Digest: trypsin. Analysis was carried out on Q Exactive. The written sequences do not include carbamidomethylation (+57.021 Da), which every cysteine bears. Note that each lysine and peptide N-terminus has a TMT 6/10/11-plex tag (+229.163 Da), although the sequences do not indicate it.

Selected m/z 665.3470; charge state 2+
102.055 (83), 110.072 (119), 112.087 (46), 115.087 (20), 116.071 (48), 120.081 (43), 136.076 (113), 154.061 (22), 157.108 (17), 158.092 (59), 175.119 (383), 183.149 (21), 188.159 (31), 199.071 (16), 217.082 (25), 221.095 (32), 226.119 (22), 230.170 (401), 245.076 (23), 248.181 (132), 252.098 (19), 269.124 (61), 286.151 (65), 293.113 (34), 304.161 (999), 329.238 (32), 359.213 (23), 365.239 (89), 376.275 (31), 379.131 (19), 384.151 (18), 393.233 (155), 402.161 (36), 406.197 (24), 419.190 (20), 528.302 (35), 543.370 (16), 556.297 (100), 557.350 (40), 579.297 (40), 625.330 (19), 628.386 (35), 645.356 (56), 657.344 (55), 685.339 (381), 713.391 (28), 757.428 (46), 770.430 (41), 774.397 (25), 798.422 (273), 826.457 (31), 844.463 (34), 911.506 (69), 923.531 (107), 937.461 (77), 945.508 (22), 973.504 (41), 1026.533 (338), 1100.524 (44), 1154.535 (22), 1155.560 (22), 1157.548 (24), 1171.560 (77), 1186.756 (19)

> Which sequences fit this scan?
YYELIDER
Match confidence: 99%
Other possibilities: nothing close

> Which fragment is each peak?
175.119 -> y1, 304.161 -> y2, 419.190 -> y3, 645.356 -> y5, 774.397 -> y6, 937.461 -> y7, 393.233 -> b1, 556.297 -> b2, 685.339 -> b3, 798.422 -> b4, 911.506 -> b5, 1026.533 -> b6, 157.108 -> y1-H2O, 158.092 -> y1-NH3, 286.151 -> y2-H2O, 402.161 -> y3-NH3, 365.239 -> a1, 528.302 -> a2, 657.344 -> a3, 770.430 -> a4, 217.082 -> int. DE-CO, 245.076 -> int. DE, 293.113 -> int. YE, 406.197 -> int. YEL, 102.055 -> immonium E, 112.087 -> immonium R-NH3, 136.076 -> immonium Y, 230.170 -> whole tag

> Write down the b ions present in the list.
b1, b2, b3, b4, b5 and b6.

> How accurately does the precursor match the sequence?
Calculation gives m/z 665.3480, hence an error of -1.6 ppm.

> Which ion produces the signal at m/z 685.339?
For m/z 685.339, the assignment is b3: the first 3 residues (YYE), charge 1+.

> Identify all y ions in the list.
y1, y2, y3, y5, y6 and y7.